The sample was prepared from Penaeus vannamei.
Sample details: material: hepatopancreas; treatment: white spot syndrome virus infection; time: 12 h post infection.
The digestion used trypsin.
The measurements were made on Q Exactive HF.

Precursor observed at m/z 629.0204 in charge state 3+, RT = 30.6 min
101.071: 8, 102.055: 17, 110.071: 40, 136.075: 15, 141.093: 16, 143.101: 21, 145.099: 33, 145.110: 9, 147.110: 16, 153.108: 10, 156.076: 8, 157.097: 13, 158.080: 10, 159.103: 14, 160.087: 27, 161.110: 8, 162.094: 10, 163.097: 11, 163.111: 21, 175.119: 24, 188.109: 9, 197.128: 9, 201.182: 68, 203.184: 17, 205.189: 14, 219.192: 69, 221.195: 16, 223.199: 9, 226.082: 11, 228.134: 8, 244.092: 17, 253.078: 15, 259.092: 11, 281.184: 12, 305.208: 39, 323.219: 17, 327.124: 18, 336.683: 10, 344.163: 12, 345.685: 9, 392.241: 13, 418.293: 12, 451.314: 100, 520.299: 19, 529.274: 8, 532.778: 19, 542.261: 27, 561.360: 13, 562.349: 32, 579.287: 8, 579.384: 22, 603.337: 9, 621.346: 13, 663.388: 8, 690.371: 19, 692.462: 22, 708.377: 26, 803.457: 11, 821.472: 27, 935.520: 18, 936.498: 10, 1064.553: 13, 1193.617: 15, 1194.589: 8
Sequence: [iTRAQ8plex]-SQTSLNEELQK[iTRAQ8plex] (0.99)
Modifications: an iTRAQ 8-plex tag on the N-terminus and an iTRAQ 8-plex tag on K11
Formula: C66[13C]14H137N21[15N]2O28
Calculated mass: 1884.0414 Da
Mass error: -1.1 ppm
Matched intensity: 32%
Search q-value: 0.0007
Protein: nicotinamidase (C7M84_000007, A0A423TXX2)
Location: 238-248
Annotation: 451.314 y1, 579.384 y2, 692.462 y3, 392.241 b1, 520.299 b2, 621.346 b3, 708.377 b4, 821.472 b5, 935.520 b6, 1064.553 b7, 1193.617 b8, 562.349 y2-NH3, 603.337 b3-H2O, 690.371 b4-H2O, 803.457 b5-H2O, 101.071 immonium Q, 102.055 immonium E